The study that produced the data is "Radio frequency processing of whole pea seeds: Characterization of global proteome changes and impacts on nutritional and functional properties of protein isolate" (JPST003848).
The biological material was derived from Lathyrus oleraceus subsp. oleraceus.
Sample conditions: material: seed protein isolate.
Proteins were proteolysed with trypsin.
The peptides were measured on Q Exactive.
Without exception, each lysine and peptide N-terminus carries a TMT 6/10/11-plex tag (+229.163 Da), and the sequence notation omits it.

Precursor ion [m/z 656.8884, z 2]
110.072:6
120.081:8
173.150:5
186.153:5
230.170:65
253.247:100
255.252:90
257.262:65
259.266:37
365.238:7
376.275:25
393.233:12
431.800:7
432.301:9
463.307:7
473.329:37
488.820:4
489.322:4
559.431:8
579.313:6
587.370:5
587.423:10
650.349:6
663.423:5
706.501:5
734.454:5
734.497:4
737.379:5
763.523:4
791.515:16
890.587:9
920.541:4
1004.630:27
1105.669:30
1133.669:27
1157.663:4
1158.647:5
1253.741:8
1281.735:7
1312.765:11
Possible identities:
* YWASLSK: 90%
Elemental formula: C57[13C]8H99N11[15N]2O15
Backbone bonds with an ion: 6 of 6
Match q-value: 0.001
Peak identities:
whole tag 230.170
y1 376.275
b1 393.233
p 1312.765
y2 463.307
a1 365.238
b2 579.313
b3 650.349
b4 737.379
y5 734.454
y4 663.423
y6 920.541
Looks chimeric with: KFGVNEFVNPK/3 at m/z 656.06, with y2 473.329, y3 587.370, b2 734.497, b3 791.515, b4 890.587, b5 1004.630, b6 1133.669